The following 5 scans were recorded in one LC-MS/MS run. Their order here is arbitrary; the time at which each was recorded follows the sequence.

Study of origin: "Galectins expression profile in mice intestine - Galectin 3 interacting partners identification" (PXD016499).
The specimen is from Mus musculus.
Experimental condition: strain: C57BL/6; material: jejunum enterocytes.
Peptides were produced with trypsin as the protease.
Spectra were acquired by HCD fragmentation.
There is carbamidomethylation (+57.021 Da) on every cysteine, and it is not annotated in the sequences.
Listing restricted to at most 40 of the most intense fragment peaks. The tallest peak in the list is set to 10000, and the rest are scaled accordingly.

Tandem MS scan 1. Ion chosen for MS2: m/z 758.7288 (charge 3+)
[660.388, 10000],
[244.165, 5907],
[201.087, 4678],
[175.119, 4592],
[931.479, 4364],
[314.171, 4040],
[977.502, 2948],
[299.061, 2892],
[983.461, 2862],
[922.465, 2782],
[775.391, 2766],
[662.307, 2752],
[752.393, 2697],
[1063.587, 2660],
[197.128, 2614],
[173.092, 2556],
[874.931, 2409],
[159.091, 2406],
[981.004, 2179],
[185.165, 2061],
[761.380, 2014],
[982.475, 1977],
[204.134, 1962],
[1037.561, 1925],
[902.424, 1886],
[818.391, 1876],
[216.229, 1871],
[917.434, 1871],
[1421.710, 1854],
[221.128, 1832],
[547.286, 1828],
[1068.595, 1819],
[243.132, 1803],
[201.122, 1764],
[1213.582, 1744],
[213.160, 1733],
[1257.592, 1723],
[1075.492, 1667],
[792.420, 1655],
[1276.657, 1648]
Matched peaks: 173.092 is a2 | 175.119 is y1 | 201.087 is b2 | 314.171 is b3 | 547.286 is y4 | 662.307 is y5 | 775.391 is y6 | 818.391 is y13 2+ | 874.931 is y14 2+ | 922.465 is y7 | 931.479 is y15 2+ | 981.004 is y16 2+ | 1037.561 is y17 2+ | 1213.582 is y9
ID: AELVLLDHGLYQFLDEKDR, very high
RT: 80.8 min

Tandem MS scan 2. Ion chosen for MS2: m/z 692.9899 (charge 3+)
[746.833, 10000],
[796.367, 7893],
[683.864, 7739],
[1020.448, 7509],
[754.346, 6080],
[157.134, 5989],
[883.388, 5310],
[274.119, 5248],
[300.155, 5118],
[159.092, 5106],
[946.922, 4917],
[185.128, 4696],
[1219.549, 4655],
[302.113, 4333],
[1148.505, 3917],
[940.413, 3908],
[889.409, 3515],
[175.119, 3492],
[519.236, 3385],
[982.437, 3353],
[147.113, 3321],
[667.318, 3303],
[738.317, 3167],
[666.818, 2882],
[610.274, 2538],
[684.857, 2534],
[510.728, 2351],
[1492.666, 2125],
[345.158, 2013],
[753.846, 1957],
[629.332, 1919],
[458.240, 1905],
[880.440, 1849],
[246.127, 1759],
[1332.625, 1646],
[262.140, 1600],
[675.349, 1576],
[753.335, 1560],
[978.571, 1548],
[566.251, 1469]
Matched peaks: 157.134 is a2 | 159.092 is imm W | 175.119 is y1 | 185.128 is b2 | 246.127 is CL-CO internal | 274.119 is CL internal | 300.155 is b3 | 302.113 is DW internal | 345.158 is CLA internal | 510.728 is y8 2+ | 610.274 is y10 2+ | 666.818 is y11 2+ | 667.318 is y5 | 738.317 is y12-NH3 2+ | 746.833 is y12 2+ | 753.846 is b13-H2O 2+ | 754.346 is y6 | 796.367 is y13 2+ | 883.388 is y7 | 889.409 is y14 2+ | 946.922 is y15 2+ | 982.437 is y16 2+ | 1020.448 is y8 | 1148.505 is y9 | 1219.549 is y10 | 1332.625 is y11 | 1492.666 is y12
ID: LADWVCLAQHESNYNTR, very high
RT: 59.6 min

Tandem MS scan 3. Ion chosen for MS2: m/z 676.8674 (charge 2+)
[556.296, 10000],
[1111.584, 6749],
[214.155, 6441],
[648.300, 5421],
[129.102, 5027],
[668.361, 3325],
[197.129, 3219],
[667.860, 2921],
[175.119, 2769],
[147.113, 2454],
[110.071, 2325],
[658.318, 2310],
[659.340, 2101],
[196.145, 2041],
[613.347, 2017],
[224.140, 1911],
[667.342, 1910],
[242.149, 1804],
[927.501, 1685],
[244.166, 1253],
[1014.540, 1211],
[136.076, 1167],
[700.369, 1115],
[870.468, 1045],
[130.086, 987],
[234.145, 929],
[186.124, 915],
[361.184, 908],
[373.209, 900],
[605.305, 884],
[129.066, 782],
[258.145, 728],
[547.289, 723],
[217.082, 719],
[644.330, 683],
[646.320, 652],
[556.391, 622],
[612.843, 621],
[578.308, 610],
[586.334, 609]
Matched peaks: 129.102 is y1-H2O | 130.086 is y1-NH3 | 147.113 is y1 | 214.155 is a2 | 224.140 is b2-H2O | 242.149 is b2 | 258.145 is y2-H2O | 373.209 is y3 | 547.289 is y11-H2O 2+ | 556.296 is y11 2+ | 586.334 is y5 | 612.843 is y12 2+ | 667.860 is precursor-H2O 2+ | 668.361 is precursor-NH3 2+ | 700.369 is y6 | 870.468 is y8 | 927.501 is y9 | 1014.540 is y10 | 1111.584 is y11
ID: QLPSGGLNGRPEK, very high
RT: 27.5 min

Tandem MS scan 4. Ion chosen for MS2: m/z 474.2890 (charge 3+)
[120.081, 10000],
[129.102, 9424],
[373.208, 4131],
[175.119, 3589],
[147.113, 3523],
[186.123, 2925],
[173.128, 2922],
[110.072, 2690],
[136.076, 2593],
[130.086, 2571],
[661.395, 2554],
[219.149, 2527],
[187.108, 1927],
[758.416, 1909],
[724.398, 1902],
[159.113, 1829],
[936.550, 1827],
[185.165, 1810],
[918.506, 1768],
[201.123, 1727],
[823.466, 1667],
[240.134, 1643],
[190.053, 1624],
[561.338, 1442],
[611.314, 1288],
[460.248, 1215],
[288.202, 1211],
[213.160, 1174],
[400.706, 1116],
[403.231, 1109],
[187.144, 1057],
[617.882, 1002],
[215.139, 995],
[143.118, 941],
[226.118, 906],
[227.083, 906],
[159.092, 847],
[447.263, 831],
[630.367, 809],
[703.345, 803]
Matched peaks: 110.072 is imm H | 129.102 is y1-H2O | 130.086 is y1-NH3 | 147.113 is y1 | 159.113 is a2 | 187.108 is b2 | 373.208 is y3 | 403.231 is y7-H2O 2+ | 561.338 is y10 2+ | 611.314 is y5 | 617.882 is y11 2+ | 661.395 is y12 2+ | 724.398 is y6 | 823.466 is y7 | 936.550 is y8
ID: VSLGKLVLTHPEK, very high
RT: 41.3 min

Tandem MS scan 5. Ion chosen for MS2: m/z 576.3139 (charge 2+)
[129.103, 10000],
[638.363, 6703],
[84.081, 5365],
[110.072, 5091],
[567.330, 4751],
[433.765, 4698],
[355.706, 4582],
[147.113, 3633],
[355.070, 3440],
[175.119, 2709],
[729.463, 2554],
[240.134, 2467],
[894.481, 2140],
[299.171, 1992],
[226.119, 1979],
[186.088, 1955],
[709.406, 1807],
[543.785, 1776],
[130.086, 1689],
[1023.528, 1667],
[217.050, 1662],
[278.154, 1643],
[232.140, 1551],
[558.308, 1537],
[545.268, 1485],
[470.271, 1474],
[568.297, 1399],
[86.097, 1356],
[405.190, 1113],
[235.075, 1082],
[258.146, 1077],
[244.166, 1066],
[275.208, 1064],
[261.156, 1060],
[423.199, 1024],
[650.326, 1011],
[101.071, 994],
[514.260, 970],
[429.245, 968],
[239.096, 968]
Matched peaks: 84.081 is imm K-NH3 | 101.071 is imm Q | 175.119 is y1 | 240.134 is b2-H2O | 258.146 is b2 | 470.271 is y4 | 514.260 is b5 | 638.363 is y6 | 709.406 is y7 | 894.481 is y9 | 1023.528 is y10
ID: KEGQAPAPPTR, very high
RT: 20.1 min